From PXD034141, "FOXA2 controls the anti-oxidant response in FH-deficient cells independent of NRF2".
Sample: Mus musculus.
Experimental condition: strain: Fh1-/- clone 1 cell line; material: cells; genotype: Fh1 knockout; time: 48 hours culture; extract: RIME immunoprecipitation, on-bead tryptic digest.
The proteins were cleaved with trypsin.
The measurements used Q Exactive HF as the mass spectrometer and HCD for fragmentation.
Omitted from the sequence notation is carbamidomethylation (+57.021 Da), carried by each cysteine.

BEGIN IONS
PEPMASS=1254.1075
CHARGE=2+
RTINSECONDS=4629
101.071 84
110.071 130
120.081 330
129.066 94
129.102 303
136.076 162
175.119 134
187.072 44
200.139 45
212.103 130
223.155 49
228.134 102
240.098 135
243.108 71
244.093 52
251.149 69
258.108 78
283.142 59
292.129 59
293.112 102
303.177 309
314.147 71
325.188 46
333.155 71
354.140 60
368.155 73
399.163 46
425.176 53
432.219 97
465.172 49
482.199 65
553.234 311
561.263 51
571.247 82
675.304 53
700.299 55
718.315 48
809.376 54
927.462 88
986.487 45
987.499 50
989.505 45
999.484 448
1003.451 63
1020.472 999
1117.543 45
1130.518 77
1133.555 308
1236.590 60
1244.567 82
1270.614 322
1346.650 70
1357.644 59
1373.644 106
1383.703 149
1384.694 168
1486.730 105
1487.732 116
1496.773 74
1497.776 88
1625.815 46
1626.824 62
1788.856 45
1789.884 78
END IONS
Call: none found